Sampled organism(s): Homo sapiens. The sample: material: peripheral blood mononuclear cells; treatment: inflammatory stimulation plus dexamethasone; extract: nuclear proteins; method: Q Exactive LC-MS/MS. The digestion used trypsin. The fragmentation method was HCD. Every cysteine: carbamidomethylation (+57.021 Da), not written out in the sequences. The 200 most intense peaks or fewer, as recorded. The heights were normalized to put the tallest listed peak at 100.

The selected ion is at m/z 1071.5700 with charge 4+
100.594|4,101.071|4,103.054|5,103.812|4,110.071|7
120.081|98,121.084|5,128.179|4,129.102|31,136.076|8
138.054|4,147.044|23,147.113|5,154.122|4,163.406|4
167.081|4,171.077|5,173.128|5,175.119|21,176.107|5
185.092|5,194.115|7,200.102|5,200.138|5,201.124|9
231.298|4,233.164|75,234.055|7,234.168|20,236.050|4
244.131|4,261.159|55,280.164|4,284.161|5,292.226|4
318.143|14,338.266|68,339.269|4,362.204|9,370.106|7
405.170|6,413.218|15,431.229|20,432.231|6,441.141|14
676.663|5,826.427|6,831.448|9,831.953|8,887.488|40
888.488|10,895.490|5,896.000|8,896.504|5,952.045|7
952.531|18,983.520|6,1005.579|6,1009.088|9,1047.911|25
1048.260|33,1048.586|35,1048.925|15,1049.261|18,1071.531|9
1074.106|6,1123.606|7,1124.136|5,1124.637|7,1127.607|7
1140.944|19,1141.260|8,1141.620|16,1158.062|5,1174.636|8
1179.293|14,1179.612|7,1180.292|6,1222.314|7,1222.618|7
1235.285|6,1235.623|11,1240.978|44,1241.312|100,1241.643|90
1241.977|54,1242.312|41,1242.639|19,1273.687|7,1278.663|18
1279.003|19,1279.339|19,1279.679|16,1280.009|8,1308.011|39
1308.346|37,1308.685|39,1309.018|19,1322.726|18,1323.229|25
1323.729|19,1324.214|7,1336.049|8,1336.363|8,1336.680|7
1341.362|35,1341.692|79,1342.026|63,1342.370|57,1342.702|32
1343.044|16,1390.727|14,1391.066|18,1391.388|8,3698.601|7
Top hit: IFTSIGEDYDERVLPSITTEILKSVVARFDAGELITQR picked at isotope +1 (0.90)
PTMs: none | Elemental formula: C191H309N49O62 | Monoisotopic mass: 4281.2533 Da | Organism: Homo sapiens | Residues whose order the peaks leave open: I1-F2, G6-D10, E11-L14, P15-T18, T19-I21, S24-D30, A31-Q37
Peaks accounted for:
101.071  imm. Q
120.081  imm. F
121.084  imm. F 13C
136.076  imm. Y
167.081  internal PS-H2O
173.128  internal SI-CO
175.119  y1
185.092  internal PS
201.124  internal SI
233.164  a2
234.168  a2 13C
261.159  b2
362.204  b3
431.229  b4-H2O
432.231  b4-H2O 13C
831.448  y15^2+
831.953  y15^2+ 13C
887.488  y8
888.488  y8 13C
895.490  y16^2+
952.045  y17^2+
1047.911  y28^3+
1123.606  y20^2+
1240.978  y33^3+
1241.312  y33^3+ 13C
1241.643  y33^3+ 13C2
1241.977  y33^3+ 13C3
1278.663  y34^3+
1279.003  y34^3+ 13C
1279.339  y34^3+ 13C2
1279.679  y34^3+ 13C3
1322.726  y24^2+
1323.229  y24^2+ 13C
1323.729  y24^2+ 13C2
1341.362  y36^3+
1341.692  y36^3+ 13C
1342.026  y36^3+ 13C2
1342.370  y36^3+ 13C3